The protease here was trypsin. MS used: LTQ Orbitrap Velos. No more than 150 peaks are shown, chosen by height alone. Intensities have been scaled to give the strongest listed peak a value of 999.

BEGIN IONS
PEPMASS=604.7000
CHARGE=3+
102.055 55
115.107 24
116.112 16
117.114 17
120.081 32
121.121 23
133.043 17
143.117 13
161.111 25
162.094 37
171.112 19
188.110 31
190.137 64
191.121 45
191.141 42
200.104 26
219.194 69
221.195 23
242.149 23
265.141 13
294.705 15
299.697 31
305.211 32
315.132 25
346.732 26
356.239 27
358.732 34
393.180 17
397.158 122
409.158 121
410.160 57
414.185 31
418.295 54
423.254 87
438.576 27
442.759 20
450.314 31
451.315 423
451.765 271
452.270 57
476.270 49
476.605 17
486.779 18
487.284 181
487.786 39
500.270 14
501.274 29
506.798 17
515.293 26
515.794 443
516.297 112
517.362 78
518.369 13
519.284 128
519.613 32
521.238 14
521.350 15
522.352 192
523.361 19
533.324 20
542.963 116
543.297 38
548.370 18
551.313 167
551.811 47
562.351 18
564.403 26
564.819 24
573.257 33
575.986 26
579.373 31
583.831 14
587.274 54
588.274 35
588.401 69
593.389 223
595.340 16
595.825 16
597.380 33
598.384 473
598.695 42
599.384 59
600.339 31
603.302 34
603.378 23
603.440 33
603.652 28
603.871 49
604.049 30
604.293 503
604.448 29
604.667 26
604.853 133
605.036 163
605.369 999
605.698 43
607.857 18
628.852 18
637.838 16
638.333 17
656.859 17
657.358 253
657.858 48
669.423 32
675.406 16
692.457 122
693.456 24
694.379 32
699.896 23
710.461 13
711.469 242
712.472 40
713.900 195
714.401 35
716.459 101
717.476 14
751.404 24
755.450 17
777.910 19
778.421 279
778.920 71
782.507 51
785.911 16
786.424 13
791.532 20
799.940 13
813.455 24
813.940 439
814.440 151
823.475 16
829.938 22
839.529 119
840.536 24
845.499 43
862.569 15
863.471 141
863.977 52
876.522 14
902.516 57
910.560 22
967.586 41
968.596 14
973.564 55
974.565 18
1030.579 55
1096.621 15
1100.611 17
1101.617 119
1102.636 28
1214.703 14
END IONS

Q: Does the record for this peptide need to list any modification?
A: Yes. Present: an iTRAQ 8-plex tag on the N-terminus and an iTRAQ 8-plex tag on K12.

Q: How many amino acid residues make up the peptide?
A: 12 amino acid residues.

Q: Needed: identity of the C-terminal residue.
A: That is lysine (K).

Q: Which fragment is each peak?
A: 451.315 y1 +K[+304.2054], 598.384 y2 +F, 299.697 y2^2+, 711.469 y3 +L, 356.239 y3^2+, 782.507 y4 +A, 839.529 y5 +G, 910.560 y6 +A, 967.586 y7 +G, 1096.621 y8 +E, 418.295 b1 +[+304.2054]-I, 517.362 b2 +V, 588.401 b3 +A, 716.459 b4 +Q, 845.499 b5 +E, 902.516 b6 +G, 973.564 b7 +A, 1030.579 b8 +G, 1101.617 b9 +A, 1214.703 b10 +L, 693.456 y3-H2O, 598.695 parent-H2O^3+, 200.104 internal AGA, 242.149 internal GAL, 102.055 immonium E, 305.211 tag ion, 115.107 reporter, 116.112 reporter, 117.114 reporter, 121.121 reporter, 518.369 b2 iso1, 599.384 y2 iso1, 712.472 y3 iso1, 840.536 y5 iso1, 968.596 y7 iso1, 974.565 b7 iso1

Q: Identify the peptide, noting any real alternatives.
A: [+304.2054]-IVAQEGAGALFK[+304.2054] (99%)

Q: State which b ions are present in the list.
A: b1, b2, b3, b4, b5, b6, b7, b8, b9 and b10.

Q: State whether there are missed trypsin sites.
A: Count: 0.

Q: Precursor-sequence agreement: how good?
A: Taking 604.6995 as the calculated m/z, the error equals +0.8 ppm.